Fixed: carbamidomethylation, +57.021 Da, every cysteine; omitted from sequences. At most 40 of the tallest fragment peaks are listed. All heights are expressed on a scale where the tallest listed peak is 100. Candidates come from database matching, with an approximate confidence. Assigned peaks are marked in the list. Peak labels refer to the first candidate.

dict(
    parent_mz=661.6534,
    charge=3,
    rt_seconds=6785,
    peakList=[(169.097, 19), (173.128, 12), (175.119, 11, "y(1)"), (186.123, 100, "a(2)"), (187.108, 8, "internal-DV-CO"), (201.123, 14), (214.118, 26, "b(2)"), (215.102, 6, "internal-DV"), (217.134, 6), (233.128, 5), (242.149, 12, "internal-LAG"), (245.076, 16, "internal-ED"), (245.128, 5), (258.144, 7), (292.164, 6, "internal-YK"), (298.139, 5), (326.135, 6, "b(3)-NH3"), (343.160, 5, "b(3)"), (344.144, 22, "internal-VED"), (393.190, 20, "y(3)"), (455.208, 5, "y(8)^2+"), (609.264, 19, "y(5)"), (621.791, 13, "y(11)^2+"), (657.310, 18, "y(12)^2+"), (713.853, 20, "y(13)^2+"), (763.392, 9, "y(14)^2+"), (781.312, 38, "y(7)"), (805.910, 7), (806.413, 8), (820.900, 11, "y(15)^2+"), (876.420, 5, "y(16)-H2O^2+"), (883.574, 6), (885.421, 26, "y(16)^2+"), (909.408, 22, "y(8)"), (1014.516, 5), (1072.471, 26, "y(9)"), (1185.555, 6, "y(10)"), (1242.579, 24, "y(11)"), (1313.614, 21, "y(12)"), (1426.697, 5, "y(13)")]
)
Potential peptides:
  NVEDVLAGLYKGDTDMSR (confidence 99%)
Mods: none; Monoisotopic mass: 1981.9415 Da; Mass error: -1.6 ppm; Bonds covered: 13 of 17; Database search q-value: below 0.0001; Order not shown by the fragments: N1-V2, G12-D13, T14-D15, M16-S17

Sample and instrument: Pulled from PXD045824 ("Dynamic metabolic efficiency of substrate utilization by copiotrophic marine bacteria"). Species listed for the study: Alteromonas macleodii and Ruegeria pomeroyi DSS-3. Sample details: strain: DSS-3; material: cells; medium: acetate. Proteins were proteolysed with trypsin. What were the spectra measured on? Orbitrap Fusion.